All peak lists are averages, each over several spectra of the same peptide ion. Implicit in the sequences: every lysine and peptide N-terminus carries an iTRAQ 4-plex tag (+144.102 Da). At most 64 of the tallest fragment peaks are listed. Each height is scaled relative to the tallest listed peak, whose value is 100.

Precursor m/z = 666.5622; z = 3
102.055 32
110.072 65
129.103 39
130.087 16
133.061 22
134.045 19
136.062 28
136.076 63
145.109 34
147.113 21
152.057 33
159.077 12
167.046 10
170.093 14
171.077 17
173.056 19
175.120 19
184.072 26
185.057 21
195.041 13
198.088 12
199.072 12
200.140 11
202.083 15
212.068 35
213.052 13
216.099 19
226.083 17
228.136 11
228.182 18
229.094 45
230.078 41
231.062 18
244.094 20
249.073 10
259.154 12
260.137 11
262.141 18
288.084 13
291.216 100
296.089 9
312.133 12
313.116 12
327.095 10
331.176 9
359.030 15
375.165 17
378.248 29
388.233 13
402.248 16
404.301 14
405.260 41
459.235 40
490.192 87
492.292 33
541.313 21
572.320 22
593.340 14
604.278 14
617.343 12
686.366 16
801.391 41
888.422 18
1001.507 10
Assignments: y1 134.045 | y2 249.073 | b1 260.137 | b2 375.165 | b3 490.192 | y2-H2O 231.062 | whole tag 145.109
Suggested sequence: DDDLDGDDDGNNDDNDD (confidence 0.90)
Molecular formula: C70[13C]3H104N21[15N]O44 | Matched intensity: 13% | Cleavages seen: 5 of 16

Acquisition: Sample organism: Plasmodium falciparum. Method used for fragmentation: HCD.